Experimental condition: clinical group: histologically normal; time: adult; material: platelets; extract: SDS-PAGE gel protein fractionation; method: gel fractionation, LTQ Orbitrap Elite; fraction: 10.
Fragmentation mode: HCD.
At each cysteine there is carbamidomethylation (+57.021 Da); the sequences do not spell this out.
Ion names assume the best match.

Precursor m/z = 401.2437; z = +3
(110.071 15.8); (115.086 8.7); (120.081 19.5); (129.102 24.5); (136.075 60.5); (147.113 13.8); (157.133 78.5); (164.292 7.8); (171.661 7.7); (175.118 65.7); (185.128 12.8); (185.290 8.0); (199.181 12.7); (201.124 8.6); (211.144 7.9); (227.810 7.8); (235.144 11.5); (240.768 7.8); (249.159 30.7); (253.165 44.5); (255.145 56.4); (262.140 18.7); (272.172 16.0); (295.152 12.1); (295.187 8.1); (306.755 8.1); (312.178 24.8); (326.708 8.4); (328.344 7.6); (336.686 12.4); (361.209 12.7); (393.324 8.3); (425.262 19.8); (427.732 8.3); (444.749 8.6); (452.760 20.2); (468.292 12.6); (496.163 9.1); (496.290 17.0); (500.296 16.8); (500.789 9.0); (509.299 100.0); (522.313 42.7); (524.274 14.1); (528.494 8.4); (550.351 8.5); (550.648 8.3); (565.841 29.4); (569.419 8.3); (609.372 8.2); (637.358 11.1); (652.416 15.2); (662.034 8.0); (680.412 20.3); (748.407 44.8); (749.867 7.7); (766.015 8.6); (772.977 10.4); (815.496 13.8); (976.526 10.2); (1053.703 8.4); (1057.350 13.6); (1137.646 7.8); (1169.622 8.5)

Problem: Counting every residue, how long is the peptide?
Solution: Length: 10 residues.

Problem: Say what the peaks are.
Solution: 175.118 y1, 312.178 y2, 425.262 y3, 522.313 y4, 748.407 y6, 452.760 y7²⁺, 509.299 y8²⁺, 565.841 y9²⁺, 185.128 b2, 680.412 b6, 295.152 y2-NH3, 500.296 y8-H2O²⁺, 500.789 y8-NH3²⁺, 157.133 a2, 652.416 a6, 211.144 internal PL, 496.290 internal LRPE, 110.071 imm. H

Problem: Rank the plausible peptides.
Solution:
* ALLRPEPLHR 0.99